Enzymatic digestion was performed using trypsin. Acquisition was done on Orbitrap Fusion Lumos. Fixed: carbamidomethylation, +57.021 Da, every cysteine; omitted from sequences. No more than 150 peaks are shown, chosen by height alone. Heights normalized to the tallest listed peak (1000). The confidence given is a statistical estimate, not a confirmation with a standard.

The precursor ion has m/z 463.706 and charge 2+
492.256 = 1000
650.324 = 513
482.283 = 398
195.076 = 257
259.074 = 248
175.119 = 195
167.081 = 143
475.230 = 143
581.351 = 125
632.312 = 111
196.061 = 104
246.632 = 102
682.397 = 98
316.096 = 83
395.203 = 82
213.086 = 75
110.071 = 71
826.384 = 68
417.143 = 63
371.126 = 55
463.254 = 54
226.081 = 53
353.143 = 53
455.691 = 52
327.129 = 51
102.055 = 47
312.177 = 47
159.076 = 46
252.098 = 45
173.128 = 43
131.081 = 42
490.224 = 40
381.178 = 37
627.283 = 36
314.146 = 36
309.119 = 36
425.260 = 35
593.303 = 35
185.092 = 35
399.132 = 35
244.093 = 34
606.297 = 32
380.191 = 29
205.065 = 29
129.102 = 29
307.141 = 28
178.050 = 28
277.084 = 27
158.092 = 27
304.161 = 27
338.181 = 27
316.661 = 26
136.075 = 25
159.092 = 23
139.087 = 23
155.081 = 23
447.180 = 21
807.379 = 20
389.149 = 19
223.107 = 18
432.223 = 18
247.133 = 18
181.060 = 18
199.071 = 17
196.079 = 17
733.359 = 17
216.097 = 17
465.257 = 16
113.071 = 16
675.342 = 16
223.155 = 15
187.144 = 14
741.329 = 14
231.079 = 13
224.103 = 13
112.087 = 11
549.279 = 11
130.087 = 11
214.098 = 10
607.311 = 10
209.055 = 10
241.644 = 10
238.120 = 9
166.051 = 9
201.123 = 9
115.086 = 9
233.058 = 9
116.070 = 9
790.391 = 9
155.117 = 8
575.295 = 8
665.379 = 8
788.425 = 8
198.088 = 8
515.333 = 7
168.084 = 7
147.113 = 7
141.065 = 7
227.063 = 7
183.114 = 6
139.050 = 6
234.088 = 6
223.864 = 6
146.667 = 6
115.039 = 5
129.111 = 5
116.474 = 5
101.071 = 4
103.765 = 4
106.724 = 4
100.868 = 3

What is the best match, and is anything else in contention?
EM[+15.9949]GTPGYR
Conf.: 99%

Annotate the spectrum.
102.055 a1
112.087 R-NH3 immonium
131.081 GT-CO internal
136.075 Y immonium
141.065 GT-H2O internal
155.081 PG internal
158.092 y1-NH3
159.076 GT internal
175.119 y1
205.065 M[+15.9949]G internal
213.086 b2-CH4SO
238.120 y4-NH3^2
246.632 y4^2
247.133 y4^2+i
259.074 b2-H2O
277.084 b2
316.096 b3-H2O
316.661 y6-H2O^2
338.181 y2
395.203 y3
417.143 b4-H2O
475.230 y4-NH3
492.256 y4
575.295 y5-H2O
593.303 y5
632.312 y6-H2O
650.324 y6
733.359 y7-CH4SO
Probable second peptide in the scan: ENTVGLHR, 2+, precursor 463.25. Ions: b2 244.093, y2 312.177, y3 425.260, y4 482.283, y5 581.351, y6 682.397